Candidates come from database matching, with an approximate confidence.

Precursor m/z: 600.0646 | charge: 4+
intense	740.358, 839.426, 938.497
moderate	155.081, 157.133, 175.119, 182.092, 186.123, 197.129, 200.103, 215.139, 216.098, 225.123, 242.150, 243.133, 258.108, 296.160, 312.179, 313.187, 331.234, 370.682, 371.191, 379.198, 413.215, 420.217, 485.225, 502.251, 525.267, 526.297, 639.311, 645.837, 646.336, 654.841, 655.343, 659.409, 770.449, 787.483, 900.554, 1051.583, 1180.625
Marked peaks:
175.119 → y1 +R
312.179 → y2 +H
502.251 → y3 +W(+3.99)
639.311 → y4 +H
740.358 → y5 +T
370.682 → y5^2
839.426 → y6 +V
420.217 → y6^2
938.497 → y7 +V
1051.583 → y8 +I
526.297 → y8^2
1180.625 → y9 +E
654.841 → y10^2 +Q
200.103 → b2 +QA
313.187 → b3 +L
485.225 → y3-NH3
645.837 → y10-H2O^2
646.336 → y10-NH3^2
182.092 → b2-H2O
296.160 → b3-NH3
525.267 → b5-H2O
197.129 → int(LT-H2O)
215.139 → int(LT)
216.098 → int(NT)
225.123 → int(EI-H2O)
242.150 → int(IQ)
243.133 → int(EI)
258.108 → int(QE)
371.191 → int(IQE)
Proposed peptide: QALTEFNTAIQEIVVTHW(+3.99)HR
Confidence: strong
Modifications: oxidation to kynurenine on W18
Chemical formula: C107H165N31O32
Calculated monoisotopic mass: 2396.2237 Da
Bond coverage: 12 of 19
Source protein: Endoribonuclease LACTB2 (LACTB2, Q53H82)
Position in protein: 61-80
Precursor neutral mass: 2396.229 Da
Order taken from the database: Q1-A2, T4-I10

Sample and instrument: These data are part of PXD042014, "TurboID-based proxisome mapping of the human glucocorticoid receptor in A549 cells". This one is from Homo sapiens. The sample: strain: A549; material: cells; extract: streptavidin pull-down of biotinylated proteins. Proteolysis was carried out with trypsin. Fragmentation: HCD; instrument: Q Exactive HF.